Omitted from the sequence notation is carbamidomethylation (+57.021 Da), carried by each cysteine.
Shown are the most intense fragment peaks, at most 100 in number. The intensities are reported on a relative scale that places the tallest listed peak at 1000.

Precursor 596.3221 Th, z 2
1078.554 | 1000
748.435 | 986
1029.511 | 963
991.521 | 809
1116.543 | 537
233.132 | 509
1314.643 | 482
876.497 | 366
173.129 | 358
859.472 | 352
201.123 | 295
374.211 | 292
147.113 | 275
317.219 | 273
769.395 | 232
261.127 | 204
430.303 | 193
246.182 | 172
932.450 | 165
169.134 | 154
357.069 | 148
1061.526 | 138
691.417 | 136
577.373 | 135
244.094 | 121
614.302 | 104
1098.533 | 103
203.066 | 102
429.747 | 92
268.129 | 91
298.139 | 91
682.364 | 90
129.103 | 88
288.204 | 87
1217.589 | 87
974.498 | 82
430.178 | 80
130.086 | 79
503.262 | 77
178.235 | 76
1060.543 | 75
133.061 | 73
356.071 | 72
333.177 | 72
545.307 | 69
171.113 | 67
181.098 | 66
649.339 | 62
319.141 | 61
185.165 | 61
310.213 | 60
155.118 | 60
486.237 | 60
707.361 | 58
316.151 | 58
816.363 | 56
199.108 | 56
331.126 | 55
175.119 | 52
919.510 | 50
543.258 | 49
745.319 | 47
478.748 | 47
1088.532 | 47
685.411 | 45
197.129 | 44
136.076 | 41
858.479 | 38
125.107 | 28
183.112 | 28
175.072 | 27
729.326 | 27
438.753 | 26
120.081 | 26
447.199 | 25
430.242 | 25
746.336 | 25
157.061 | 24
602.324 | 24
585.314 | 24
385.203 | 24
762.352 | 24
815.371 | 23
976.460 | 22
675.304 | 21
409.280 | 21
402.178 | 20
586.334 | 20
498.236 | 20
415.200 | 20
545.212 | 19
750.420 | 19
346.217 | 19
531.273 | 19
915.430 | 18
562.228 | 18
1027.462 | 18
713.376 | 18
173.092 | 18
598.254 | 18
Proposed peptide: LSDQGNFLAVK
Certainty: near certain
Chemical formula: C53H86N14O17
Monoisotopic mass: 1190.6295 Da
Precursor error: +0.1 ppm
Cleavages seen: 10 of 10
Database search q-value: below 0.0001
Protein's organism: Trichoplusia ni
Residues whose order the peaks leave open: none
Matched peaks: 120.081 is imm(F), 129.103 is y1-H2O, 130.086 is y1-NH3, 147.113 is y1, 171.113 is internal-AV, 173.129 is a2, 175.072 is internal-SD-CO, 183.112 is b2-H2O, 201.123 is b2, 203.066 is internal-SD, 244.094 is internal-DQ, 246.182 is y2, 298.139 is b3-H2O, 316.151 is b3, 317.219 is y3, 319.141 is internal-GNF, 331.126 is internal-SDQ, 430.242 is y8-NH3^2, 430.303 is y4, 438.753 is y8^2, 447.199 is internal-QGNF, 531.273 is y10-NH3^2, 577.373 is y5, 598.254 is b6-NH3, 691.417 is y6, 745.319 is b7-NH3, 748.435 is y7, 859.472 is y8-NH3, 876.497 is y8, 974.498 is y9-NH3, 991.521 is y9, 1060.543 is y10-H2O, 1061.526 is y10-NH3, 1078.554 is y10

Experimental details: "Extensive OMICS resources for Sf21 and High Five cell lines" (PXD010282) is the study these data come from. Species listed for the study: Spodoptera frugiperda and Trichoplusia ni. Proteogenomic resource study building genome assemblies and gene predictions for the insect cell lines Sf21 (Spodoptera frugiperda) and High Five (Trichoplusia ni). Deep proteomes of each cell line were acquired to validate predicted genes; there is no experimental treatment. Proteins were proteolysed with trypsin. Processing: isotope clusters collapsed and converted to charge 1; other peaks left as measured.